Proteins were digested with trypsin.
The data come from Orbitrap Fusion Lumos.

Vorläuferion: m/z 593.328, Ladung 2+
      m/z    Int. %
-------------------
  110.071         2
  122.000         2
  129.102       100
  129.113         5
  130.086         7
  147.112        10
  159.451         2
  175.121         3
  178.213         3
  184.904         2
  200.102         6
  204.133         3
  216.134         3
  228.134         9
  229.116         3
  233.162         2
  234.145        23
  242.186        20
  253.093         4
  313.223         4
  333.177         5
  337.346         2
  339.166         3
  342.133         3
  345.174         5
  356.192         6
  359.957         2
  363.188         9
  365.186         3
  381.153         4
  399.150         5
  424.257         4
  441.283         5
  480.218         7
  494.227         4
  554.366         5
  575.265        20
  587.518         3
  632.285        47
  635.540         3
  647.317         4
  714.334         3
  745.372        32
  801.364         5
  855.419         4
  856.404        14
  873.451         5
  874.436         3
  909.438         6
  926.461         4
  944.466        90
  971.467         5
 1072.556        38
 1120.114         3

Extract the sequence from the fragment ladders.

The neutral mass is 1184.641 Da for the 2+ precursor at m/z 593.328.

Beginning at water plus a proton (19.018), read the y ions from the C-terminus:
y1 147.112: +128.094 = K
y2 234.145: +87.033 = S
y3 363.188: +129.043 = E
y5 575.265: +212.077 = a gap (could be D + P, in either order)
y6 632.285: +57.020 = G
y7 745.372: +113.087 = L/I
y9 944.466: +199.094 = a gap (could be A + Q, in either order)
y10 1072.556: +128.090 = K
Gap between the last y ion and the whole peptide (MH+): 113.09 = L/I

b series, N-terminal residue first, counted from a proton (1.007):
b2 242.186: +241.179 = a gap (could be K + L/I, in either order)
b3 313.223: +71.037 = A
b4 441.283: +128.060 = Q
b5 554.366: +113.083 = L/I

Partial sequence: LKAQLG[212.077 Da]ESK. Leu and Ile weigh the same, so both are written L.

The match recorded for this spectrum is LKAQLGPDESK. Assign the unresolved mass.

212.077: PD, 212.080 by calculation
The whole peptide comes to 1184.640 Da, against 1184.641 measured.

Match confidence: secure
Fragment annotation:
y1: 147.112
y2: 234.145
y3: 363.188
y5: 575.265
y6: 632.285
y7: 745.372
y9: 944.466
y10: 1072.556
b2: 242.186
b3: 313.223
b4: 441.283
b5: 554.366
y1-H2O: 129.102
y1-NH3: 130.086
y2-H2O: 216.134
y3-H2O: 345.174
y8-H2O: 855.419
y8-NH3: 856.404
y9-H2O: 926.461
b4-NH3: 424.257
int AQ: 200.102
int GPDE: 399.150